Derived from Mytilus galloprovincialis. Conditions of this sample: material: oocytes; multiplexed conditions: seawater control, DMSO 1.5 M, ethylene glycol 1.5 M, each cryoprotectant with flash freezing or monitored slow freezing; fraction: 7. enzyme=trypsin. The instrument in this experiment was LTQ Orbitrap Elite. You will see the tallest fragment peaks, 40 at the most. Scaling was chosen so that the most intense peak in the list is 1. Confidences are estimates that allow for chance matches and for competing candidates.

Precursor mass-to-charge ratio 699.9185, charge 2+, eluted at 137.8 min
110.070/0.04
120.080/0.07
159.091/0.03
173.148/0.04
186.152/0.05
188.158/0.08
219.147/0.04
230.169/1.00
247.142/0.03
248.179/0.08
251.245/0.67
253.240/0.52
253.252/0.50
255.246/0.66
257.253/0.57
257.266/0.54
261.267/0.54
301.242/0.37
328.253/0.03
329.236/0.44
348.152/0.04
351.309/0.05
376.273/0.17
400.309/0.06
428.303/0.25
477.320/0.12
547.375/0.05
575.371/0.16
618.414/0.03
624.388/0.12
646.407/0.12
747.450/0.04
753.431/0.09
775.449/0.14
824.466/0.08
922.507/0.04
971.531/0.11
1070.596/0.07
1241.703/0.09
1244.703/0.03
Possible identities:
1. (+229.16)-VVFAEFTK(+229.16) (confidence 99%)
Chemical formula: C62[13C]8H109N11[15N]2O16
Calculated mass: 1397.8324 Da
Precursor mass error: -7.1 ppm
Matched intensity: 43%
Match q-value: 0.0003
From protein: High mobility group protein B1 (MGAL_10B077304, A0A8B6H1K1)
Protein positions: 35-42
Precursor neutral mass: 1397.822 Da
Order not fixed by the main ion series: none
Matched peaks:
376.27 y1
477.32 y2
624.39 y3
753.43 y4
824.47 y5
971.53 y6
1070.60 y7
329.24 b1
428.30 b2
575.37 b3
646.41 b4
775.45 b5
301.24 a1
400.31 a2
547.38 a3
618.41 a4
747.45 a5
348.15 int(FAE)
120.08 F immonium
230.17 whole tag